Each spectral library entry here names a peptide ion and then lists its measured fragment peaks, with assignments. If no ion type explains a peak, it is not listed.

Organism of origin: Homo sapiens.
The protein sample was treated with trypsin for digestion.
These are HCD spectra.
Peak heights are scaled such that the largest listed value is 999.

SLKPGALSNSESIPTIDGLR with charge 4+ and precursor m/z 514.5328
155.082 -> I=43 [int PG]
158.092 -> I=35 [y1-NH3]
171.113 -> I=142 [int GL]
173.129 -> I=281 [a2]
175.119 -> I=129 [y1]
181.097 -> I=68 [int PT-H2O]
189.087 -> I=31 [int SE-CO]
199.072 -> I=60 [int SE-H2O]
199.108 -> I=120 [int PT]
201.123 -> I=84 [b2]
202.082 -> I=97 [int SN]
217.082 -> I=62 [int SE]
226.119 -> I=110 [int PGA]
242.187 -> I=25 [int LK]
271.103 -> I=19 [int SNS-H2O]
286.103 -> I=116 [int SES-H2O]
286.139 -> I=21 [int IDG]
289.114 -> I=28 [int SNS]
304.114 -> I=72 [int SES]
311.209 -> I=55 [b3-H2O]
329.218 -> I=24 [b3]
339.203 -> I=86 [int PGAL]
345.225 -> I=606 [y3]
354.214 -> I=100 [int KPGA]
377.217 -> I=30 [y7-H2O^2+]
386.222 -> I=542 [y7^2+]
418.158 -> I=33 [int SNSE]
426.237 -> I=56 [b9-NH3^2+]
427.217 -> I=39 [int ESIP]
443.227 -> I=32 [y4-NH3]
460.252 -> I=361 [y4]
478.266 -> I=42 [b10^2+]
533.780 -> I=25 [b11-H2O^2+]
536.317 -> I=56 [b6-H2O]
540.280 -> I=46 [int PGALSN]
554.331 -> I=336 [b6]
573.336 -> I=373 [y5]
577.295 -> I=22 [b12-H2O^2+]
577.794 -> I=29 [b12-NH3^2+]
649.404 -> I=41 [b7-H2O]
656.370 -> I=29 [y6-H2O]
667.416 -> I=150 [b7]
674.383 -> I=444 [y6]
736.430 -> I=42 [b8-H2O]
753.426 -> I=432 [y7-H2O]
771.436 -> I=999 [y7]
868.487 -> I=63 [b9]
937.504 -> I=23 [b10-H2O]
1084.558 -> I=30 [b11]
1153.591 -> I=79 [b12-H2O]
1171.596 -> I=51 [b12]
How sure: near certain

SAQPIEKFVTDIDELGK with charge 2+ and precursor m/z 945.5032
120.082 -> I=26 [imm F]
129.103 -> I=286 [y1-H2O]
130.087 -> I=76 [y1-NH3]
131.082 -> I=138 [a2]
147.114 -> I=149 [y1]
159.077 -> I=257 [b2]
183.151 -> I=178 [int PI-CO]
186.124 -> I=125 [y2-H2O]
204.136 -> I=552 [y2]
211.145 -> I=129 [int PI]
240.135 -> I=130 [int EK-H2O]
243.135 -> I=37 [int IE]
245.076 -> I=28 [int DE]
258.145 -> I=25 [int EK]
287.136 -> I=255 [b3]
317.221 -> I=379 [y3]
339.205 -> I=29 [int QPI]
340.188 -> I=343 [int PIE]
358.163 -> I=29 [int IDE]
384.189 -> I=148 [b4]
428.252 -> I=32 [y4-H2O]
446.263 -> I=288 [y4]
468.285 -> I=232 [int PIEK]
497.276 -> I=127 [b5]
561.290 -> I=202 [y5]
615.353 -> I=77 [int PIEKF]
626.318 -> I=127 [b6]
665.353 -> I=26 [b12^2+]
674.375 -> I=300 [y6]
697.363 -> I=34 [y12^2+]
714.422 -> I=77 [int PIEKFV]
754.409 -> I=38 [b7]
789.402 -> I=130 [y7]
793.928 -> I=70 [y14-NH3^2+]
802.436 -> I=904 [y14^2+]
802.938 -> I=999 [y14^2+ 13C]
857.462 -> I=123 [y15-H2O^2+]
857.959 -> I=383 [y15-NH3^2+]
866.461 -> I=33 [y15^2+]
890.452 -> I=299 [y8]
901.485 -> I=185 [b8]
936.996 -> I=139 [precursor-NH3^2+]
989.518 -> I=274 [y9]
1000.547 -> I=112 [b9]
1101.589 -> I=30 [b10]
1136.589 -> I=480 [y10]
1216.612 -> I=147 [b11]
1264.687 -> I=268 [y11]
1329.700 -> I=36 [b12]
1393.723 -> I=182 [y12]
1394.737 -> I=251 [y12 13C]
1444.734 -> I=77 [b13]
1445.741 -> I=109 [b13 13C]
1506.802 -> I=38 [y13]
1573.780 -> I=85 [b14]
1574.775 -> I=97 [b14 13C]
1603.860 -> I=482 [y14]
How sure: near certain

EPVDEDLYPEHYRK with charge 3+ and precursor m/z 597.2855
102.055 -> I=188 [a1]
110.071 -> I=202 [imm H]
129.102 -> I=166 [y1-H2O]
130.086 -> I=120 [y1-NH3]
136.076 -> I=552 [imm Y]
147.113 -> I=163 [y1]
169.134 -> I=51 [int PV-CO]
197.129 -> I=37 [int PV]
199.108 -> I=61 [a2]
201.124 -> I=58 [int DL-CO]
209.092 -> I=489 [b2-H2O]
215.103 -> I=114 [int VD]
217.082 -> I=53 [int DE-CO]
229.118 -> I=54 [int DL]
245.076 -> I=245 [int DE]
267.109 -> I=36 [int EH]
302.171 -> I=49 [y4^2+]
303.213 -> I=52 [y2]
360.103 -> I=335 [int DED]
415.218 -> I=517 [y6^2+]
423.185 -> I=137 [b4-H2O]
459.172 -> I=59 [int VDED]
466.277 -> I=62 [y3]
473.186 -> I=151 [int DEDL]
496.750 -> I=216 [y7^2+]
552.232 -> I=46 [b5-H2O]
553.292 -> I=125 [y8^2+]
603.336 -> I=171 [y4]
610.807 -> I=74 [y9^2+]
666.319 -> I=192 [y10-H2O^2+]
675.322 -> I=69 [y10^2+]
683.322 -> I=60 [int PEHYR]
724.323 -> I=56 [y11-NH3^2+]
732.840 -> I=344 [y11^2+]
829.432 -> I=999 [y6]
992.498 -> I=254 [y7]
1105.568 -> I=44 [y8]
How sure: near certain

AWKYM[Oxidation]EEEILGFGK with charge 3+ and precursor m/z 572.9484
102.055 -> I=308 [imm E]
120.081 -> I=999 [imm F]
129.102 -> I=923 [y1-H2O]
130.086 -> I=154 [y1-NH3]
136.075 -> I=536 [imm Y]
147.112 -> I=261 [y1]
159.091 -> I=210 [imm W]
186.124 -> I=147 [y2-H2O]
204.134 -> I=424 [y2]
230.129 -> I=326 [a2]
258.124 -> I=177 [b2]
261.159 -> I=521 [y5^2+]
351.203 -> I=194 [y3]
375.203 -> I=35 [int LGFG]
408.226 -> I=584 [y4]
521.307 -> I=460 [y5]
632.317 -> I=44 [b5-CH4SO]
634.392 -> I=220 [y6]
698.361 -> I=37 [y12-CH4SO^2+]
721.351 -> I=38 [y12-H2O^2+]
721.855 -> I=39 [y12-NH3^2+]
730.368 -> I=318 [y12^2+]
745.417 -> I=41 [y7-H2O]
746.405 -> I=34 [y7-NH3]
763.429 -> I=165 [y7]
874.470 -> I=37 [y8-H2O]
1021.507 -> I=43 [y9]
1083.430 -> I=79 [b8]
How sure: near certain